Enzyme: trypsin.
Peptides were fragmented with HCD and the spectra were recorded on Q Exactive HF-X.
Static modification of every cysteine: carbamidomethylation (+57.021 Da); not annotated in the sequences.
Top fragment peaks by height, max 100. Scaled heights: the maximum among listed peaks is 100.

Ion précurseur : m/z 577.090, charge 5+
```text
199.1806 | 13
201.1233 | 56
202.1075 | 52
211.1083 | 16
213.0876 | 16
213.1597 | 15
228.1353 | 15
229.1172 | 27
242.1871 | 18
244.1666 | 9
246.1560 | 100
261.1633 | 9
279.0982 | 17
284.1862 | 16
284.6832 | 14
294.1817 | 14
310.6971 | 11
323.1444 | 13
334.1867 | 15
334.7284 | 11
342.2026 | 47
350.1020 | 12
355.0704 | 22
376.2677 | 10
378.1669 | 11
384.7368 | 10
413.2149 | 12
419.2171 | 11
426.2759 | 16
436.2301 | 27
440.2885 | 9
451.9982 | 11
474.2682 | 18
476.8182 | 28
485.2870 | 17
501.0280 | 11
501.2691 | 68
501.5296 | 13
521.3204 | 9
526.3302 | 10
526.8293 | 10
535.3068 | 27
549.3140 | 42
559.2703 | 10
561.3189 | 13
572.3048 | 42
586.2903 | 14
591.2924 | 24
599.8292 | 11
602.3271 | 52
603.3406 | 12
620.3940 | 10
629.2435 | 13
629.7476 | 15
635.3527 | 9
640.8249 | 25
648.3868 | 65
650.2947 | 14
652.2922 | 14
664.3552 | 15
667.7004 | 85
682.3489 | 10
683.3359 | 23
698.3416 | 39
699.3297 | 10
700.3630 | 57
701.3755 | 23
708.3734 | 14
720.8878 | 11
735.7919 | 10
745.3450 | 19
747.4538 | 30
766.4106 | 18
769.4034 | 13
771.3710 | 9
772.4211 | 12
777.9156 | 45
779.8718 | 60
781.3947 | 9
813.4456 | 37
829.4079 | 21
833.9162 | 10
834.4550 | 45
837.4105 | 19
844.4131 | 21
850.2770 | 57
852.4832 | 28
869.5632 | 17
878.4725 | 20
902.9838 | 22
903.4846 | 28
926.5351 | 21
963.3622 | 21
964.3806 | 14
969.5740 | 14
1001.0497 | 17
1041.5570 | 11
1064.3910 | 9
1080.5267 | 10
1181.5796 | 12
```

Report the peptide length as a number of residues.
Length: 25 residues.

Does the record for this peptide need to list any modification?
Yes, it bears oxidation on M5 and oxidation on M6.

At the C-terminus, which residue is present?
Arginine (R)

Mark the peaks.
a2 201.1233; b2-H2O 211.1083; b2 229.1172; y2 246.1560; internal PVH 334.1867; internal SDM(ox) 350.1020; y4 474.2682; y9²⁺ 535.3068; y10²⁺ 599.8292; y15³⁺ 602.3271; y16³⁺ 635.3527; y11²⁺ 664.3552; y17³⁺ 667.7004; y12²⁺ 720.8878; y13-NH3²⁺ 769.4034; y13²⁺ 777.9156; y14²⁺ 834.4550; y15²⁺ 902.9838; y15²⁺ iso1 903.4846; y17²⁺ 1001.0497

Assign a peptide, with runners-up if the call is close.
* EVSDM(ox)M(ox)GVPVHINIEEVRKPDLDAR | 99%
Probable co-eluting peptide: GAHGIIVVYDVTDKESFNNVK, charge 4, m/z 577.05; its peaks: b4 323.1444; b5 436.2301; b6 549.3140; b7 648.3868; b8 747.4538; y7 837.4105; y9 1080.5267; y10 1181.5796